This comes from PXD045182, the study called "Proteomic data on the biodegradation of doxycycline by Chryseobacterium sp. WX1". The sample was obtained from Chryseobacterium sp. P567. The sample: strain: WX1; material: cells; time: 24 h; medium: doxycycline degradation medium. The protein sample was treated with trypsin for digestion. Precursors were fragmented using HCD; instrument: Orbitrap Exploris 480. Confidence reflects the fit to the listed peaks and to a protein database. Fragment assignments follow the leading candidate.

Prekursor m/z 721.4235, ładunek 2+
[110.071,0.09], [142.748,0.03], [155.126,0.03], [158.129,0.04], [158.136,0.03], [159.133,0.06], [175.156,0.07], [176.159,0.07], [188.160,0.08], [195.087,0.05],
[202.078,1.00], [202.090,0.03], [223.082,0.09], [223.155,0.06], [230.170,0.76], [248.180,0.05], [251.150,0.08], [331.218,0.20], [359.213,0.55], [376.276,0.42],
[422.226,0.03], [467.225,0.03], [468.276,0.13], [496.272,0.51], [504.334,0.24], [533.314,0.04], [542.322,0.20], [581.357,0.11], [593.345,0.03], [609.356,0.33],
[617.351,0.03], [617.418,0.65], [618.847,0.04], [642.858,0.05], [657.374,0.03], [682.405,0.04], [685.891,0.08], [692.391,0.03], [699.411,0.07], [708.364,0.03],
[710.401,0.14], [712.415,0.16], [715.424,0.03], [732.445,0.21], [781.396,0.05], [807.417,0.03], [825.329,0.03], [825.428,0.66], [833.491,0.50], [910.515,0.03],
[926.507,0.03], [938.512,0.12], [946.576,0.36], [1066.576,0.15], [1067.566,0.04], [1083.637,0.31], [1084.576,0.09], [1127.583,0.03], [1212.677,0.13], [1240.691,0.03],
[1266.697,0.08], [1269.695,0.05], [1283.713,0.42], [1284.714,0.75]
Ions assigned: 376.276 -> y1+, 504.334 -> y2+, 617.418 -> y3+, 732.445 -> y4+, 833.491 -> y5+, 946.576 -> y6+, 1083.637 -> y7+, 542.322 -> y7++, 359.213 -> b1+, 496.272 -> b2+, 609.356 -> b3+, 710.401 -> b4+, 825.428 -> b5+, 938.512 -> b6+, 1066.576 -> b7+, 715.424 -> y4-NH3+, 533.314 -> y7-H2O++, 692.391 -> b4-H2O+, 807.417 -> b5-H2O+, 331.218 -> a1+, 468.276 -> a2+, 581.357 -> a3+, 682.405 -> a4+, 910.515 -> a6+, 712.415 -> precursor-H2O++, 223.155 -> int(HL-CO), 251.150 -> int(HL), 467.225 -> int(HLTD), 110.071 -> imm H, 230.170 -> cleaved tag
First choice: [+229.1629]-EHLTDLQK[+229.1629], near certain
PTMs: a TMT 6/10/11-plex tag on the N-terminus and a TMT 6/10/11-plex tag on K8
Chemical formula: C58[13C]8H110N14[15N]2O19
Monoisotopic mass: 1440.8342 Da
Share of listed intensity explained: 66%
Backbone bonds with an ion: 7 of 7
Observed mass: 1440.832 Da